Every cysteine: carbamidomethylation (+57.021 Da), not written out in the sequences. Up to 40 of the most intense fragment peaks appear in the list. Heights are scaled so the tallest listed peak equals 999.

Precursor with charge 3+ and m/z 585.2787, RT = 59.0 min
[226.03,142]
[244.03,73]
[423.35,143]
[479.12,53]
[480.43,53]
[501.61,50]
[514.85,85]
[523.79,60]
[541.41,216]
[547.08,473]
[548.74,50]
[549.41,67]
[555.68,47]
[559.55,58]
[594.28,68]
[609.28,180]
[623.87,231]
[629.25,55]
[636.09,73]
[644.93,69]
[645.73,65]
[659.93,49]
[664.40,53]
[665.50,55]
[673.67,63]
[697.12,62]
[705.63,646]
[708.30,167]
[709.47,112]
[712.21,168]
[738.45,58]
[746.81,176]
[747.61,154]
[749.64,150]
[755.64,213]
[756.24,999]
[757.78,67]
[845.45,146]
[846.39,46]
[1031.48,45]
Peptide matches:
1. DKTYCLQHVEKEGF | confident, 99%
Modified residues: only the fixed ones
Monoisotopic mass: 1752.8141 Da
Precursor neutral mass: 1752.814 Da
Stretches of unproven order: C5-Q7, E10-F14
Ions assigned: 226.03: b2-H2O, 244.03: b2, 423.35: y7^2, 514.85: b8-H2O^2, 523.79: b8^2, 547.08: y13^3, 609.28: y5, 623.87: y10^2, 705.63: y11^2, 708.30: y6, 746.81: y12-H2O^2, 756.24: y12^2, 845.45: y7, 846.39: y7 M+1

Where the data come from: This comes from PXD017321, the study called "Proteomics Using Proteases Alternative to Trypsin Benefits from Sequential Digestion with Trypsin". The biological material was derived from Schizosaccharomyces pombe OY26. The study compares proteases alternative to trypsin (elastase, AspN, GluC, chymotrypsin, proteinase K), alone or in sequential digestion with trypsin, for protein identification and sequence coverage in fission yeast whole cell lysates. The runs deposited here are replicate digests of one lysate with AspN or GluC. Recorded for this sample: strain: oy26; material: whole cell lysate; extract: in-gel digest with AspN. Protein digestion was performed with Asp-N. Mass spectrometer: LTQ Orbitrap Elite. Fragmentation method: CID. Fragment m/z values are accurate only to about 0.5.